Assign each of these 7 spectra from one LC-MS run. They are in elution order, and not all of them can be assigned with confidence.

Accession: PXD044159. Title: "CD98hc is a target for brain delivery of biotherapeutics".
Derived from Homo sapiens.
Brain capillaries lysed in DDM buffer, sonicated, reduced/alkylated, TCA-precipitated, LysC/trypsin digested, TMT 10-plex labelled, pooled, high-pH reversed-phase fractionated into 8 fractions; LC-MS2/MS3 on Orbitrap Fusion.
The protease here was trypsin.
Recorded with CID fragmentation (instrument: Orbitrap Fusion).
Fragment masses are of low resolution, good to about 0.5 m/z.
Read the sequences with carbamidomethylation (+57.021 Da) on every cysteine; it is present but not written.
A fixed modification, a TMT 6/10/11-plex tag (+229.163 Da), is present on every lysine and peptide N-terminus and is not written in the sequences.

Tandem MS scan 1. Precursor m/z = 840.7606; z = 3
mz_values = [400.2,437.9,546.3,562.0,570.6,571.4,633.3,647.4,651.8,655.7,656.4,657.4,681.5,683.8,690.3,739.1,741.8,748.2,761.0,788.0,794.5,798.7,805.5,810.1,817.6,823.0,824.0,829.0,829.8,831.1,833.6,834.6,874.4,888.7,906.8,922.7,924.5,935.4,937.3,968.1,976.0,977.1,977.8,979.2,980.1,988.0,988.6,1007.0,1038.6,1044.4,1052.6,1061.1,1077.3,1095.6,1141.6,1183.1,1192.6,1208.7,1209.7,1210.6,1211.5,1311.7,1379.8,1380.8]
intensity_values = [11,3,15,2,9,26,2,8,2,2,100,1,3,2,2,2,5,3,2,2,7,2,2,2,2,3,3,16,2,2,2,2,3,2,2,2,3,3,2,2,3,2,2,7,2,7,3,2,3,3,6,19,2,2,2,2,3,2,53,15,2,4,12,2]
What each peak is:
* 546.3 = y(3) +P[+15.9949]GK
* 874.4 = y(7)
* 437.9 = y(7)^2+
* 1141.6 = y(10) +PP[+15.9949]G
* 571.4 = y(10)^2+
* 1311.7 = y(12) +P[+15.9949]G
* 656.4 = y(12)^2+
* 741.8 = y(14)^2+ +GN
* 976.0 = y(19)^2+
* 1061.1 = y(21)^2+ +P[+15.9949]G
* 400.2 = b(2) +GL
* 570.6 = b(4) +P[+15.9949]G
* 924.5 = b(8)
* 1038.6 = b(9) +N
* 1095.6 = b(10) +G
* 1209.7 = b(11) +N
* 1379.8 = b(13) +P[+15.9949]G
* 988.0 = b(20)^2+
* 1210.6 = b(11) M+1
* 1380.8 = b(13) M+1
Top hit: GLP[+15.9949]GPP[+15.9949]GSNGNP[+15.9949]GPP[+15.9949]GPSGSP[+15.9949]GK, 0.65; GLP[+15.9949]GP[+15.9949]PGSNGNP[+15.9949]GPP[+15.9949]GPSGSP[+15.9949]GK, 0.05

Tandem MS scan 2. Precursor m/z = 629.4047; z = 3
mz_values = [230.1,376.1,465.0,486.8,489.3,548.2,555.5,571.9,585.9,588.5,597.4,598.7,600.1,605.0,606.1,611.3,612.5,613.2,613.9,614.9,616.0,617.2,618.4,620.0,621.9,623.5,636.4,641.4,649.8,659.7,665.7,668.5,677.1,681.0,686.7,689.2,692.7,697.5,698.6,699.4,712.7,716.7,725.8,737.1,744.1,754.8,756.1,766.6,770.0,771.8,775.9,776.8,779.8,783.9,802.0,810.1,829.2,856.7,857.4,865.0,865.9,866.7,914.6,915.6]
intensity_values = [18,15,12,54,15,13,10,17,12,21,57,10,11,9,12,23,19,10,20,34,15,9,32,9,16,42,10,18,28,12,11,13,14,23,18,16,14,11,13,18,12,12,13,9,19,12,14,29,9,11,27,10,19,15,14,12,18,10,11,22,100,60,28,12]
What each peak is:
* 376.1 = y(1) +K
* 489.3 = y(2) +L
* 588.5 = y(3) +V
* 914.6 = y(6) +PTQ
* 636.4 = y(7)^2+ +K
* 744.1 = y(9)^2+ +NT
* 486.8 = b(5)^2+
* 585.9 = b(7)^2+ +PT
* 756.1 = b(10)^2+ +QVL
* 597.4 = b(4)-H2O
* 699.4 = b(9)^2+ or y(4)-NH3
* 623.5 = precursor-H2O^3+
* 915.6 = y(6) M+1
Top hit: GINTKPTQVLK, 0.99
Molecular formula: C77[13C]12H155N18[15N]3O22; Taxon: Homo sapiens; Cleavage: one end was not made by the enzyme

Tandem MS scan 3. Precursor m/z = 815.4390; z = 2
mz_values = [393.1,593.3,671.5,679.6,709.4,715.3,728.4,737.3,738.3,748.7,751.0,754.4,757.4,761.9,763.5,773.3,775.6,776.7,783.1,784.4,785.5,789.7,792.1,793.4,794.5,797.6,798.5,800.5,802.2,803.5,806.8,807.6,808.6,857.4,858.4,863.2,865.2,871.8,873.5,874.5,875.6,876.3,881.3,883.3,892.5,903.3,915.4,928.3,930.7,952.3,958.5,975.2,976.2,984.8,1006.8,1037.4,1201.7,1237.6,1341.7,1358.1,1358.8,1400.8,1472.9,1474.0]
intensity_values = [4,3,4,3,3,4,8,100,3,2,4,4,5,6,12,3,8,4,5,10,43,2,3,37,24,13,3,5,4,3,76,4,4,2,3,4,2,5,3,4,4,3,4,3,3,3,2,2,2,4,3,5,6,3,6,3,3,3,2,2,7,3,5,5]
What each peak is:
* 671.5 = y(5)
* 873.5 = y(7) +TT
* 593.3 = b(3) +YSL
* 857.4 = b(5) +YT
* 958.5 = b(6) +T
* 1201.7 = b(8) +GW
* 754.4 = y(6)-H2O
* 728.4 = a(4)
* 806.8 = precursor-NH3^2+
Top hit: YSLYTTGWRPR picked at isotope +1, 0.65

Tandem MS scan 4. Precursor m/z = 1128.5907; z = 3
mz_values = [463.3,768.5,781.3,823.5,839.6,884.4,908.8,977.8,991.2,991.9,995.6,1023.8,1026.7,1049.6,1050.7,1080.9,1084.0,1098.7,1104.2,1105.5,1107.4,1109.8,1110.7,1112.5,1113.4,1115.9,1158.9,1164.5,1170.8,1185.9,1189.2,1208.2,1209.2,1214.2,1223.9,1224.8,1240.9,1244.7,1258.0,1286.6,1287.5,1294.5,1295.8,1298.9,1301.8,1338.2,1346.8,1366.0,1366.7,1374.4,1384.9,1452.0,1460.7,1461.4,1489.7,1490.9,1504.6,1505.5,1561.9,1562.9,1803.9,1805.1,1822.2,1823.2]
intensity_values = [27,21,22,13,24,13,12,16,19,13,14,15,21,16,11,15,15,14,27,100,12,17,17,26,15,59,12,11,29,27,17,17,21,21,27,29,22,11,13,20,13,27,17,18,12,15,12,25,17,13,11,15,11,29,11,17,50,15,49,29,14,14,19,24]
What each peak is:
* 463.3 = y(2) +SK
* 1049.6 = y(8)
* 1223.9 = y(10) +SS
* 1294.5 = y(11) +A
* 1561.9 = y(14) +PVA
* 991.2 = y(19)^2+
* 1026.7 = y(20)^2+ +A
* 1185.9 = y(24)^2+
* 768.5 = b(6)
* 839.6 = b(7) +A
* 1244.7 = b(12)
* 1489.7 = b(15) +SAS
* 1080.9 = b(23)^2+
* 1460.7 = b(31)^2+
* 1504.6 = b(32)^2+ +S
* 995.6 = b(9)-H2O
* 1384.9 = b(14)-H2O
* 823.5 = b(17)-H2O^2+
* 1803.9 = b(19)-H2O
* 1158.9 = b(25)-H2O^2+
* 1452.0 = b(31)-H2O^2+
* 1050.7 = y(8) M+1
* 1562.9 = y(14) M+1
* 1805.1 = b(19)-H2O M+1
Top hit: VLAALAASSGSSSASSSSAPVAASSGQATTQSK picked at isotope +1, 0.85
Molecular formula: C134[13C]8H242N38[15N]2O54; Taxon: Homo sapiens

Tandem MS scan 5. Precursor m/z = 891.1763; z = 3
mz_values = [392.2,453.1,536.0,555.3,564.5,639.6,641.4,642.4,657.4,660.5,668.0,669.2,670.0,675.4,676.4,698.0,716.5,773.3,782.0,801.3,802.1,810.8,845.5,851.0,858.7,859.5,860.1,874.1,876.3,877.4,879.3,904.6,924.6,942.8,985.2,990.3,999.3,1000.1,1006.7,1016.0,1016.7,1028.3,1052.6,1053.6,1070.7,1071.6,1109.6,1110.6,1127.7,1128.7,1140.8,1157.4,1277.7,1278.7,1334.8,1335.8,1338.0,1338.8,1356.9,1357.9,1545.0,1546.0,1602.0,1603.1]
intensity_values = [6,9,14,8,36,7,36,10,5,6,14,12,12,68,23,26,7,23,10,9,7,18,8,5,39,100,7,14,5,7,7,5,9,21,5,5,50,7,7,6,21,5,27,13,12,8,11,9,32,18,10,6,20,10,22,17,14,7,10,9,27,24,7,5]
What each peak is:
* 1070.7 = y(8)
* 536.0 = y(8)^2+
* 1127.7 = y(9) +G
* 564.5 = y(9)^2+
* 1338.0 = y(11) +PI
* 698.0 = y(12)^2+ +G
* 782.0 = y(14)^2+ +PA
* 810.8 = y(15)^2+ +G
* 1016.0 = y(19)^2+
* 641.4 = b(5)
* 924.6 = b(8) +P[+15.9949]GL
* 1052.6 = b(9) +Q
* 1109.6 = b(10) +G
* 1277.7 = b(12) +PA
* 639.6 = b(12)^2+
* 1334.8 = b(13) +G
* 668.0 = b(13)^2+
* 716.5 = b(14)^2+ +P
* 1545.0 = b(15) +I
* 1602.0 = b(16) +G
* 642.4 = b(5) M+1
* 1071.6 = y(8) M+1
* 1128.7 = y(9) M+1
* 1278.7 = b(12) M+1
* 1335.8 = b(13) M+1
* 1338.8 = y(11) M+1
* 1546.0 = b(15) M+1
* 1603.1 = b(16) M+1
Top hit: GPSGIP[+15.9949]GLQGPAGPIGP[+15.9949]QGLP[+15.9949]GLK, 0.35

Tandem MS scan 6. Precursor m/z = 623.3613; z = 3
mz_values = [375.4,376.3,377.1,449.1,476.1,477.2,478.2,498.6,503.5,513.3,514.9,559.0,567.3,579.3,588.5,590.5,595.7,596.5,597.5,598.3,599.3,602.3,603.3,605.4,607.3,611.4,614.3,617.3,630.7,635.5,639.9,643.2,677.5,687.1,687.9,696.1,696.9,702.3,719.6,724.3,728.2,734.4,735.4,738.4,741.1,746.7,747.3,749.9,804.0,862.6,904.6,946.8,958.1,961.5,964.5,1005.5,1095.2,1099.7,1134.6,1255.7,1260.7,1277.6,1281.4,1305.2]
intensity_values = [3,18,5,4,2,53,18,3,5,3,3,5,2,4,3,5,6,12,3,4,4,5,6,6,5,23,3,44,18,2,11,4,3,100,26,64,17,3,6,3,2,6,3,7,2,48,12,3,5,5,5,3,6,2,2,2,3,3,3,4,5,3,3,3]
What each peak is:
* 376.3 = y(1) +K
* 477.2 = y(2) +T
* 590.5 = y(3) +I
* 677.5 = y(4) +S
* 734.4 = y(5) +G
* 862.6 = y(6) +Q
* 904.6 = b(5)
* 1005.5 = b(6) +T
* 567.3 = b(7)^2+ +Q
* 1277.6 = b(9) +GS
* 696.1 = b(10)^2+ +I
* 746.7 = b(11)^2+ +T
* 687.1 = b(10)-H2O^2+
* 630.7 = b(9)-H2O^2+ or b(9)-NH3^2+
* 617.3 = precursor-H2O^3+
* 377.1 = y(1) M+1
* 478.2 = y(2) M+1
* 735.4 = y(5) M+1
Top hit: VWFELTQGSITK picked at isotope +1, 0.99
Molecular formula: C82[13C]8H141N17[15N]2O23; Taxon: Homo sapiens

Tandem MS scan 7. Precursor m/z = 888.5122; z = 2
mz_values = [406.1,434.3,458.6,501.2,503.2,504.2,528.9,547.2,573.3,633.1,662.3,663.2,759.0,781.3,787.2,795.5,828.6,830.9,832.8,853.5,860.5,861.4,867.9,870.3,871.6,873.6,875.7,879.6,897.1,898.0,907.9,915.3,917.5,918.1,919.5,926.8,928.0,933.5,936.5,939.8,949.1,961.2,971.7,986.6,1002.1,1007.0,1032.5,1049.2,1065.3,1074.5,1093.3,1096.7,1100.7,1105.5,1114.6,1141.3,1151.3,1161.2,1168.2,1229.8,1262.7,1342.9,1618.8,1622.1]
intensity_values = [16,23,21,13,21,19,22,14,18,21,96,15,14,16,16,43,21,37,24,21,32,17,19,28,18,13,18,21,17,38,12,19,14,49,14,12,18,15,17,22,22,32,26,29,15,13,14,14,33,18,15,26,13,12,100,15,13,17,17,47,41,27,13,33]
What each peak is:
* 828.6 = y(8)
* 458.6 = y(9)^2+ +S
* 986.6 = y(10) +A
* 1114.6 = y(11) +Q
* 1229.8 = y(12) +D
* 1342.9 = y(13) +L
* 434.3 = b(2) +GF
* 662.3 = b(4) +LD
* 1262.7 = b(11)
* 1096.7 = y(11)-H2O
* 1074.5 = b(9)-H2O
* 879.6 = precursor-H2O^2+
* 663.2 = b(4) M+1
Top hit: GFLDQASGSAVLLLR, 0.99
Molecular formula: C77[13C]4H135N20[15N]O23; Taxon: Homo sapiens